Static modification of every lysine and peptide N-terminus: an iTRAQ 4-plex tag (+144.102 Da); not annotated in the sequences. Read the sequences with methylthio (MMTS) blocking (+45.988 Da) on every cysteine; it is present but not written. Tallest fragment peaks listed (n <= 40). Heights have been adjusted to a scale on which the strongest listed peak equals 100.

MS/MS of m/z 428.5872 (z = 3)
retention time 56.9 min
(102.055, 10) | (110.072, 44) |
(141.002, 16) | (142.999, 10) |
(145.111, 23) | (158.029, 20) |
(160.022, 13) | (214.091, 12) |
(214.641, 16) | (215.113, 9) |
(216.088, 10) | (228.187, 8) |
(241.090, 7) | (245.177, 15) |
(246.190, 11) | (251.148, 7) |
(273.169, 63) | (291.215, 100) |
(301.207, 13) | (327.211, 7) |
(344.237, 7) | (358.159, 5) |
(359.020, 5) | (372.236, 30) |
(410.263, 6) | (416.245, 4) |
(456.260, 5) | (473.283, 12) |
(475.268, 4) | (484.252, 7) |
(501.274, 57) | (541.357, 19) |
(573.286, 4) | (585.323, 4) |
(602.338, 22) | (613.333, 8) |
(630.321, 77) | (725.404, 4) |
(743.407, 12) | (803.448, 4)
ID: QVEEILHK
ID confidence: very strong, 99%
Runners-up: none found
Modifications: only the fixed ones
Molecular formula: C52[13C]6H98N14[15N]2O16
Monoisotopic mass: 1282.7489 Da
Explained intensity: 68%
Bond coverage: 7 of 7
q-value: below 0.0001
Protein match: 2,3-bisphosphoglycerate-independent phosphoglycerate mutase (gpmI-1, B7JBS1)
Species: Acidithiobacillus ferrooxidans
Interpreted peaks:
mz,ion
291.215,y1
630.321,b4
273.169,b1
501.274,b3
110.072,immonium H
372.236,b2
541.357,y3
214.641,y2 2+
245.177,a1
743.407,b5
473.283,a3
102.055,immonium E
344.237,a2
484.252,b3-NH3
410.263,y2-H2O
358.159,int VEE
725.404,b5-H2O

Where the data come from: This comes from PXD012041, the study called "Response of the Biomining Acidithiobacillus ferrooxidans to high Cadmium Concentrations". In terms of species, the sample is from Acidithiobacillus ferrooxidans ATCC 53993. Sample details: strain: ATCC 53993; material: cells; itraq mix: control (114), adapted to 100 mM CdSO4 (115), 60 min shock in 75 mM CdSO4 (116). Protease used: trypsin. Instrument = TripleTOF 5600.